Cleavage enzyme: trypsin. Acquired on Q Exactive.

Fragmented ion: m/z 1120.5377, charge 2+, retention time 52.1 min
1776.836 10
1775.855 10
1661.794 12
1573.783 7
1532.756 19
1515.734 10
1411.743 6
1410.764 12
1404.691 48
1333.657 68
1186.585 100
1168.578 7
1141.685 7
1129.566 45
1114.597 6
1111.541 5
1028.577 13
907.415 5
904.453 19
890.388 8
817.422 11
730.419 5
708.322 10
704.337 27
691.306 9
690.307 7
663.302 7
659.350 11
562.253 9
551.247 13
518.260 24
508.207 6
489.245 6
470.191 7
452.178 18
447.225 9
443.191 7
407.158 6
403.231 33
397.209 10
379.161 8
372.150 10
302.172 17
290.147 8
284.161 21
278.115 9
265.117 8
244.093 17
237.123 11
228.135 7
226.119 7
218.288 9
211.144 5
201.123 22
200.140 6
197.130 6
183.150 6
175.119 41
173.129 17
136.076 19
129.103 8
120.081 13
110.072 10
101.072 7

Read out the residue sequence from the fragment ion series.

The precursor's neutral mass is 2239.061 Da, given m/z 1120.5377 and charge 2+.

From the C-terminus, the y series, with water plus one proton (19.018) as its origin:
y1 175.119: +156.101 = R
y2 290.147: +115.028 = D
y3 403.231: +113.084 = L/I
y4 518.260: +115.029 = D
y5 704.337: +186.077 = W
y6 817.422: +113.085 = L/I
y7 904.453: +87.031 = S
y9 1129.566: +225.113 = a gap consistent with P + Q
y10 1186.585: +57.019 = G
y11 1333.657: +147.072 = F
y12 1404.691: +71.034 = A
y13 1532.756: +128.065 = Q
y14 1661.794: +129.038 = E
Last y ion to MH+: 578.27 = a gap of unknown composition

b ions read from the N-terminal end; the starting point is a proton (1.007):
b2 201.123: +200.116 = a gap consistent with L/I + S, or T + V
b3 302.172: +101.049 = T
b? 708.322: +406.150 = a gap of unknown composition
b? 907.415: +199.093 = a gap consistent with A + Q

Between the cleavages of b 302.172 and y 1661.794, by the precursor mass: 277.11 = a gap consistent with N + Y

Partial sequence: [gap 200.116]T[gap 277.11]EQAFG[gap 225.113]SLWDLDR. Any L could be I.

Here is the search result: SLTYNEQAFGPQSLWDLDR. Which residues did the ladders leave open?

The gap of 200.116 is SL, calculated 200.116.
The gap of 277.11 is YN, calculated 277.106.
The gap of 225.113 is PQ, calculated 225.111.
Its calculated mass is 2239.055 Da, and the precursor gives 2239.061.

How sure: confident
Annotated peaks:
| m/z | ion |
|---|---|
| 175.119 | y1 |
| 290.147 | y2 |
| 403.231 | y3 |
| 518.260 | y4 |
| 704.337 | y5 |
| 817.422 | y6 |
| 904.453 | y7 |
| 1129.566 | y9 |
| 1186.585 | y10 |
| 1333.657 | y11 |
| 1404.691 | y12 |
| 1532.756 | y13 |
| 1661.794 | y14 |
| 201.123 | b2 |
| 302.172 | b3 |
| 708.322 | b6 |
| 907.415 | b8 |
| 1168.578 | y10-H2O |
| 1515.734 | y13-NH3 |
| 284.161 | b3-H2O |
| 447.225 | b4-H2O |
| 562.253 | b5-NH3 |
| 690.307 | b6-H2O |
| 890.388 | b8-NH3 |
| 173.129 | a2 |
| 1111.541 | precursor-H2O++ |
| 226.119 | internal PQ |
| 237.123 | internal TY-CO |
| 244.093 | internal NE |
| 265.117 | internal TY |
| 278.115 | internal YN |
| 372.150 | internal NEQ |
| 379.161 | internal TYN |
| 407.158 | internal YNE |
| 443.191 | internal NEQA |
| 508.207 | internal TYNE |
| 101.072 | immonium Q |
| 120.081 | immonium F |
| 136.076 | immonium Y |